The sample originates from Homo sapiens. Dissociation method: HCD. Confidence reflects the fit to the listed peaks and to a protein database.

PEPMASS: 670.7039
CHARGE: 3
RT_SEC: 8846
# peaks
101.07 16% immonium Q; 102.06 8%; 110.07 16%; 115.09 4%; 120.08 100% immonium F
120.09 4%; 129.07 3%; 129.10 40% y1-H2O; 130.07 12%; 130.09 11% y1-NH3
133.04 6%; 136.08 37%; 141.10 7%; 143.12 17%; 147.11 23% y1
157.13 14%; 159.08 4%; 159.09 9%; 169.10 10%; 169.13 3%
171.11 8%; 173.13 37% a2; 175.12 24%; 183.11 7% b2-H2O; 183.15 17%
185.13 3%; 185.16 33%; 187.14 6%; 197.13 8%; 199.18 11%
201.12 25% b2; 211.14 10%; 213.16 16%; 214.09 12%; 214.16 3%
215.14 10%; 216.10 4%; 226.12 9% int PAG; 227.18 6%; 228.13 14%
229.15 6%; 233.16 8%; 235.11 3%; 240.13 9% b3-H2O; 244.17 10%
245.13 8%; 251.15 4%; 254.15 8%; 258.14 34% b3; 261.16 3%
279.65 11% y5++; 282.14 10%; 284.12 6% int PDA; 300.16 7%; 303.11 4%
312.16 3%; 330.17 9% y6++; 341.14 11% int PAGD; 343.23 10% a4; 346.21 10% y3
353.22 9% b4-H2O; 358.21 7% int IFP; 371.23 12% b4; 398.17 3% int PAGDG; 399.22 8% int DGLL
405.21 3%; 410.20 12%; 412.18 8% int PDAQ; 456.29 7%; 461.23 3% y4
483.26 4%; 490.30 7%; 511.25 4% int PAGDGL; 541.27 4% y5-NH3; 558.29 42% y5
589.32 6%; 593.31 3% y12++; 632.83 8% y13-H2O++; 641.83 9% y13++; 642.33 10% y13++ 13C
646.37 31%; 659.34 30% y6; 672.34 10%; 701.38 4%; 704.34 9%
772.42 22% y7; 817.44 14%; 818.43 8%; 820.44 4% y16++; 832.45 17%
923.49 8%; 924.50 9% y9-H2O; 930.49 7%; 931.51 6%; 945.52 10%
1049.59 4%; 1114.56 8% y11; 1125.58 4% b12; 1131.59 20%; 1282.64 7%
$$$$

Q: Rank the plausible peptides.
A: SLGIFPLPAGDGLLTPDAQK
Conf.: secure

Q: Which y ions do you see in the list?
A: y1, y3, y4, y5, y6, y7, y11, y12, y13 and y16.